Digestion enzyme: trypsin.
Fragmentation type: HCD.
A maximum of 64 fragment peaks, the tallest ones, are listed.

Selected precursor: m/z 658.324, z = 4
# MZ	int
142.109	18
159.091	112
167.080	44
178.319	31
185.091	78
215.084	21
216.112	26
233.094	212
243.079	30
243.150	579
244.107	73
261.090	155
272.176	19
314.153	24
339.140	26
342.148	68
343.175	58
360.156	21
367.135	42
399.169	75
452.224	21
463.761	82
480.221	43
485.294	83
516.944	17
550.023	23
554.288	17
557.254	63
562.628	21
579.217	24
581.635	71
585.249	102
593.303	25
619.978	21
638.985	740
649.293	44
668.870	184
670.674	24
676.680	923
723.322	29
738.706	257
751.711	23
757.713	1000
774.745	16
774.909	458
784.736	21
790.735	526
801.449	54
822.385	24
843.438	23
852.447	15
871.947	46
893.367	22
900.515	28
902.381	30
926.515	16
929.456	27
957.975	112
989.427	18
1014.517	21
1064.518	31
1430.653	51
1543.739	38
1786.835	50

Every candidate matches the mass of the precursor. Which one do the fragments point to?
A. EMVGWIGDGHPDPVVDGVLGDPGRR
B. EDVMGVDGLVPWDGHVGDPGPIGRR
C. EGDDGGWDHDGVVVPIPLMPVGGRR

Answer: A, EMVGWIGDGHPDPVVDGVLGDPGRR.

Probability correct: 99%
Fragment annotation:
imm(W) 159.091
internal GW-CO 216.112
a2 233.094
b2-H2O 243.079
y4^2 243.150
internal GW 244.107
b2 261.090
b3-H2O 342.148
internal VGW 343.175
b3 360.156
internal GDGH 367.135
b4-H2O 399.169
y9^2 463.761
y4 485.294
y15^3 516.944
y16^3 562.628
y17^3 581.635
b5-H2O 585.249
y23^4 593.303
y18^3 619.978
y19^3 638.985
y13^2 668.870
y20^3 676.680
y21^3 738.706
y22^3 757.713
y15^2 774.909
y23^3 790.735
y16^2 843.438
y17^2 871.947
y9 926.515
y18^2 929.456
y19^2 957.975
y20^2 1014.517